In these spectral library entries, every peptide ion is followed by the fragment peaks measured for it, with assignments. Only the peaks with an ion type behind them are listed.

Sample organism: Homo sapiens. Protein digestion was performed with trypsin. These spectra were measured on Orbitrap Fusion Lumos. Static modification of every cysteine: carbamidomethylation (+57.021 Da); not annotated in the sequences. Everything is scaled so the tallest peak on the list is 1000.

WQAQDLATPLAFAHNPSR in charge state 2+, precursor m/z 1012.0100
159.091 <336> <Imm-W>
175.118 <166> <y1+>
298.117 <206> <b2-NH3+>
359.204 <236> <y3+>
610.303 <174> <y5+>
681.348 <171> <y6+>
828.409 <184> <y7+>
1002.990 <332> <precursor-H2O++>
1109.586 <1000> <y10+>
1210.620 <333> <y11+>
1281.673 <361> <y12+>
1394.754 <333> <y13+>
1509.776 <190> <y14+>
1708.872 <278> <y16+>
Assignment confidence: secure, 99%